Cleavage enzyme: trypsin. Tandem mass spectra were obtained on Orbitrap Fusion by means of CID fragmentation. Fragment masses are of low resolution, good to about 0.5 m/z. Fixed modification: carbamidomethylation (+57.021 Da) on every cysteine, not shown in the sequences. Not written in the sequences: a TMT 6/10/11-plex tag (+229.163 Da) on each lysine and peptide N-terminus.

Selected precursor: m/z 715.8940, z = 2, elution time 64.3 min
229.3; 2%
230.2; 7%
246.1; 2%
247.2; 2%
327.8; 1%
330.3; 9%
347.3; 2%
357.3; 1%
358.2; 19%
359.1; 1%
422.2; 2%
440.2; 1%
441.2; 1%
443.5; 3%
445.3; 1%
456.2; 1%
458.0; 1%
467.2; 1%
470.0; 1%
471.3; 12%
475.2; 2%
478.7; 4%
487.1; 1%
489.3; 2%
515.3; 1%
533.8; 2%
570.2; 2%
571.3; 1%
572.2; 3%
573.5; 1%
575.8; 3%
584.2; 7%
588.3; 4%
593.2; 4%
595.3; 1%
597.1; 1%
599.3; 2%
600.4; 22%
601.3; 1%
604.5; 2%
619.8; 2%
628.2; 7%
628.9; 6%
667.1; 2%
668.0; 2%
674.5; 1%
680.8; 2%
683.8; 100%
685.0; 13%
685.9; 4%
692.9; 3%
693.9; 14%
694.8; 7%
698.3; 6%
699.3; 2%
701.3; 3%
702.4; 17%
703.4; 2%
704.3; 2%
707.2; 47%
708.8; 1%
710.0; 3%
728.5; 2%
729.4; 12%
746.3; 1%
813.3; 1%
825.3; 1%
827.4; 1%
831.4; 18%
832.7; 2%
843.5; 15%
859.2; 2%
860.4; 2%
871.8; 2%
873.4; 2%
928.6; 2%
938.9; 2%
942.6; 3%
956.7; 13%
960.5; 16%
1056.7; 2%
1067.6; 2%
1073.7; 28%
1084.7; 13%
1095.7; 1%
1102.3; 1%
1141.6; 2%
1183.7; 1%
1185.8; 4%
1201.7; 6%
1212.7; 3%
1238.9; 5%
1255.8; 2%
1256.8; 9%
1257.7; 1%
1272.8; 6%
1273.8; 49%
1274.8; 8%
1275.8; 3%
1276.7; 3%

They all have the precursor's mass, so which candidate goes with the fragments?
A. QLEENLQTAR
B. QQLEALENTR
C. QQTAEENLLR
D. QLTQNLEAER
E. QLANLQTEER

A
b and y ion matches: 17 for A, 7 for B, 4 for C, 8 for D and 7 for E.

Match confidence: 99%
Fragment annotation:
y(4): 475.2
y(5): 588.3
y(6): 702.4
y(7): 831.4
y(8): 960.5
y(9): 1073.7
b(1): 358.2
b(2): 471.3
b(3): 600.4
b(4): 729.4
b(5): 843.5
b(6): 956.7
b(7): 1084.7
b(9): 1256.8
y(2)-NH3: 229.3
y(8)-H2O: 942.6
b(7)-NH3: 1067.6
b(9)-H2O: 1238.9
a(1): 330.3
a(3): 572.2
precursor-H2O²⁺: 707.2
b(1) isotope: 359.1
b(3) isotope: 601.3
y(6) isotope: 703.4
b(9) isotope: 1257.7